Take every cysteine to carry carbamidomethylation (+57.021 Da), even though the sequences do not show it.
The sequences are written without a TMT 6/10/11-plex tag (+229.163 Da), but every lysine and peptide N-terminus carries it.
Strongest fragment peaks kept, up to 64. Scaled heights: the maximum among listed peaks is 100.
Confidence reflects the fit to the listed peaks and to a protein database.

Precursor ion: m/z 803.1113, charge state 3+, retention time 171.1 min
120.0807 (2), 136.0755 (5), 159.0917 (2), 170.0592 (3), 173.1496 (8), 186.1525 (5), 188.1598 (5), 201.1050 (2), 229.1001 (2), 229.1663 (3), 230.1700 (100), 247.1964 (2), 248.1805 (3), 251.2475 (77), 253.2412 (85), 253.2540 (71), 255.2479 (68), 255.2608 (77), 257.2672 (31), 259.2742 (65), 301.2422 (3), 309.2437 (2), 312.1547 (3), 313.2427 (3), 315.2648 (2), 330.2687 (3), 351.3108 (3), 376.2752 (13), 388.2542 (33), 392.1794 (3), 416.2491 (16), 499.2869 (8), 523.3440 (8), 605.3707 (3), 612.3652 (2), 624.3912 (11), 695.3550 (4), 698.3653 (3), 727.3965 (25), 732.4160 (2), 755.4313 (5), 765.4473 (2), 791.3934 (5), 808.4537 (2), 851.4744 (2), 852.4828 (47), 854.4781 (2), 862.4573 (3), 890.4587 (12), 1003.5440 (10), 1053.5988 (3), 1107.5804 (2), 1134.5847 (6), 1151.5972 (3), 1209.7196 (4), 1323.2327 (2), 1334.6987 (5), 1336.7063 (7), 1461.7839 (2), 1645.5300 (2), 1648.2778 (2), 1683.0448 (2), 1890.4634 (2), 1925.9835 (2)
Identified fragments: 376.2752 [y(1) +K], 523.3440 [y(2) +F], 624.3912 [y(3) +T], 755.4313 [y(4) +M], 852.4828 [y(5) +P], 605.3707 [y(6)^2 +K], 416.2491 [b(1) +W], 791.3934 [b(4) +M[Oxidation]LD], 499.2869 [b(2)-CH4SO], 612.3652 [b(3)-CH4SO], 727.3965 [b(4)-CH4SO], 890.4587 [b(5)-CH4SO], 1003.5440 [b(6)-CH4SO], 1134.5847 [b(7)-CH4SO], 388.2542 [a(1)], 120.0807 [imm(F)], 136.0755 [imm(Y)], 159.0917 [imm(W)], 230.1700 [tag ion]
Best hit: WM[Oxidation]LDYLMKPMTFK
ID confidence: 98%
Error: -0.1 ppm
Backbone bonds with an ion: 8 of 12
Species: Mytilus galloprovincialis
Observed mass: 2406.312 Da

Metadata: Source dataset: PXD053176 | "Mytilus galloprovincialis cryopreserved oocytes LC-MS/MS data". Source species: Mytilus galloprovincialis. Sample conditions: material: oocytes; multiplexed conditions: seawater control, DMSO 1.5 M, ethylene glycol 1.5 M, each cryoprotectant with flash freezing or monitored slow freezing; fraction: 8. Digest: trypsin. The spectra were recorded on LTQ Orbitrap Elite.